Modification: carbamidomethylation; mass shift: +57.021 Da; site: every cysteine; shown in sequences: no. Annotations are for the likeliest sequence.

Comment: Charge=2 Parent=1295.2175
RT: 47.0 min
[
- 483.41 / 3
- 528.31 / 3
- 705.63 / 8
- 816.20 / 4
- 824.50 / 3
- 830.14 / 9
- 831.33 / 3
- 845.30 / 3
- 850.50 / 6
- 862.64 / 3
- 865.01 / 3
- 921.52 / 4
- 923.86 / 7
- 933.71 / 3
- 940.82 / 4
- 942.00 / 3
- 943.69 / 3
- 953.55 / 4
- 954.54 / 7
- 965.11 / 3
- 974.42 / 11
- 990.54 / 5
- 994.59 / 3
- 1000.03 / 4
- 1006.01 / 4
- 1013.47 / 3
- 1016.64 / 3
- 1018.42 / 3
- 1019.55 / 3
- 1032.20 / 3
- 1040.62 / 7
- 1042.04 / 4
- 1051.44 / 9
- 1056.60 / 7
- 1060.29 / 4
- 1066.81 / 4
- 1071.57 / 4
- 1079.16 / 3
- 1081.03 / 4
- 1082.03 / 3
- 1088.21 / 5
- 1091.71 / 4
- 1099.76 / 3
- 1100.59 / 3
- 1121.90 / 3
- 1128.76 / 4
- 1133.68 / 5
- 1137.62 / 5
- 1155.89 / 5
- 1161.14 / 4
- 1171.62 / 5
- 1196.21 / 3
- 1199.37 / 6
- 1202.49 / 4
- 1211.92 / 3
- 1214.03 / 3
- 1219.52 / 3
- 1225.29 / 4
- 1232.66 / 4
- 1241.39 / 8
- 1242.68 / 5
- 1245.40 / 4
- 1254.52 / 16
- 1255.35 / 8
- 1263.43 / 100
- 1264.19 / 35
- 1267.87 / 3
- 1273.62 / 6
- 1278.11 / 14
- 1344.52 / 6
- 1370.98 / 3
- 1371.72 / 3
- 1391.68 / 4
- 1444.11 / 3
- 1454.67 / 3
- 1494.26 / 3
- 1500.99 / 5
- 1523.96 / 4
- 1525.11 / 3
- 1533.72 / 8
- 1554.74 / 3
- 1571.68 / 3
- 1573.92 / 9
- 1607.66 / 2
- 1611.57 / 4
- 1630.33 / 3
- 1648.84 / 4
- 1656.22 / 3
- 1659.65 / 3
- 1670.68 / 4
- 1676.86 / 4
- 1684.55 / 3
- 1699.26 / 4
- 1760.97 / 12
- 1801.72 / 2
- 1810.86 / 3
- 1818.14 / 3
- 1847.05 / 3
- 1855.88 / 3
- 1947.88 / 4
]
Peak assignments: y10+ (1056.60) | y11+ +D (1171.62) | y12+ +A (1242.68) | y19++ (974.42) | b5+ (528.31) | b12+ (1219.52) | b15+ +KAD (1533.72) | b20++ (1051.44) | b10-H2O+ (953.55) | b11-H2O+ (1100.59) | b18-H2O+ (1855.88) | y8+ or y16-NH3++ (830.14)
Best match: TLTIVDTGIGM(ox)TKADLINNLGTIAK
Conf.: weak
Other contenders: TLTLVDTGIGM(ox)TKADLINNLGTIAK [weak]
Measured neutral mass: 2588.420 Da

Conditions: Taxonomy: Rattus norvegicus. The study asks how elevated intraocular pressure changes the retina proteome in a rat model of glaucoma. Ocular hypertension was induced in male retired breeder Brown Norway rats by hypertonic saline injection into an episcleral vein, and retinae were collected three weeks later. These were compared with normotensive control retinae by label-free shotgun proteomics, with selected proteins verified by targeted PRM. Recorded for this sample: strain: Brown Norway; material: retina; health: ocular hypertension; treatment: hypertonic saline episcleral vein injection; time: 3 weeks after ocular hypertension. The peptides result from digestion with trypsin. The instrument was LTQ Orbitrap Velos. The fragment scans are low resolution (about ±0.5 m/z).